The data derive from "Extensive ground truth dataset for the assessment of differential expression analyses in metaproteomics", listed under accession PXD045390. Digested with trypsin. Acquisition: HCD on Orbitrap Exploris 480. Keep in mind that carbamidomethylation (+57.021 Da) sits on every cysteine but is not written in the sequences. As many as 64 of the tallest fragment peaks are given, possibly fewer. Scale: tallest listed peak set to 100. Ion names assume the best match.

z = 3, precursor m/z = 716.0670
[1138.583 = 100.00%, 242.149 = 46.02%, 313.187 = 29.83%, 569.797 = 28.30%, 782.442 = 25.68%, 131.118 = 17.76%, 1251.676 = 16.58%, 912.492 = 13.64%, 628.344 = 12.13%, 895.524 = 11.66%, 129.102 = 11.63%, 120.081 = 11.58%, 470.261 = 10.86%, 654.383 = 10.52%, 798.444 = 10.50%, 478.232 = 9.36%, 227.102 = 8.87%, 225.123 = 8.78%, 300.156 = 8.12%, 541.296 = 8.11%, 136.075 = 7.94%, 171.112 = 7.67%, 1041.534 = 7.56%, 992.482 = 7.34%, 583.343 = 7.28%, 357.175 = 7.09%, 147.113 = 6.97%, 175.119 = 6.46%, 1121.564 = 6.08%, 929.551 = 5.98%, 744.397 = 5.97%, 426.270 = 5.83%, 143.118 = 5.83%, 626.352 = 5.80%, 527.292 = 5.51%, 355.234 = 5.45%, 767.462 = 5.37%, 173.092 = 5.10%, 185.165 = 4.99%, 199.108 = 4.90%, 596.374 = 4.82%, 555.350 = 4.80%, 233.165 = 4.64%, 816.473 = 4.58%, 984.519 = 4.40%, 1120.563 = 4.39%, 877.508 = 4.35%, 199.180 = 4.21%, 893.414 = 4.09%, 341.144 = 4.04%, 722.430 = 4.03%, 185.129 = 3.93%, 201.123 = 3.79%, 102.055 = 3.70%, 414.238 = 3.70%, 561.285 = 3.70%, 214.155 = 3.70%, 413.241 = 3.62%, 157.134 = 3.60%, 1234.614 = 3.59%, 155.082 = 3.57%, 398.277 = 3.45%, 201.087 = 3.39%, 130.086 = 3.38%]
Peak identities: 102.055 Imm-E, 129.102 y1-H2O, 130.086 y1-NH3, 143.118 int. LG-CO, 147.113 y1, 157.134 int. AL-CO, 171.112 int. LG, 185.129 int. AL, 199.108 int. PE-CO, 214.155 a2, 225.123 b2-NH3, 227.102 int. PE, 242.149 b2, 300.156 int. LAD, 313.187 b3, 341.144 int. PEN, 355.234 int. ALGL, 357.175 int. GLAD, 398.277 a4, 413.241 int. LADI, 426.270 b4, 527.292 y5, 561.285 y11-NH3 2+, 569.797 y11 2+, 596.374 b6, 628.344 y6, 782.442 b8, 798.444 y8, 877.508 b9-H2O, 895.524 b9, 912.492 y9, 1041.534 y10, 1120.563 y11-H2O, 1121.564 y11-NH3, 1138.583 y11, 1251.676 y12
Shortlist:
  LQALGLADILPENGLTSGHVK	almost certain, 99%
Modifications: none; Formula: C95H160N26O30; Error: -0.1 ppm; Matched intensity: 71%; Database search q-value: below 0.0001